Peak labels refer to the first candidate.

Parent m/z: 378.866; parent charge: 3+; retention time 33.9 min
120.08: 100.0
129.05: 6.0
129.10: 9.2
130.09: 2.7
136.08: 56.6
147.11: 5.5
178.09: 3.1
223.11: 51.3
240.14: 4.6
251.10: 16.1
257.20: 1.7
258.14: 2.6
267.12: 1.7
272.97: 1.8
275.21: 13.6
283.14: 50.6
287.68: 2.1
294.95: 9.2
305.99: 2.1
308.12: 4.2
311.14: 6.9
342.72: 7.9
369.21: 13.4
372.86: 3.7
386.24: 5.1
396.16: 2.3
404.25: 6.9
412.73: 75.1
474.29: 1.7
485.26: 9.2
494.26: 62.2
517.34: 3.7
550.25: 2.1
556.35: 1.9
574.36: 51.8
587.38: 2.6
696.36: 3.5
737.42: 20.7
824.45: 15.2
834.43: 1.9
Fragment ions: {"y1": 147.11, "y2": 275.21, "y3": 404.25, "y4": 517.34, "y5": 574.36, "y5(2+)": 287.68, "y6": 737.42, "y6(2+)": 369.21, "y7": 824.45, "y7(2+)": 412.73, "y8(2+)": 494.26, "b2": 311.14, "y1-H2O": 129.10, "y1-NH3": 130.09, "y2-H2O": 257.20, "y3-H2O": 386.24, "y5-H2O": 556.35, "y8-H2O(2+)": 485.26, "a2": 283.14, "precursor-H2O(3+)": 372.86, "internal-YS-CO": 223.11, "internal-EK-H2O": 240.14, "internal-YS": 251.10, "internal-EK": 258.14, "internal-SYG": 308.12, "imm(F)": 120.08, "imm(Y)": 136.08}
Call: FYSYGLEKK
Match probability: 99%
Lower-ranked matches: n/a
Formula: C55H79N11O15
Monoisotopic mass: 1133.5757 Da
Matched intensity: 93%
Bonds covered: 8 of 8
Protein match: La-related protein 1B (LARP1B, Q659C4)
Measured neutral mass: 1133.576 Da
Residues whose order the peaks leave open: none

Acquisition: Sampled organism(s): Homo sapiens. Proteins were digested with trypsin. Precursor fragmentation: HCD.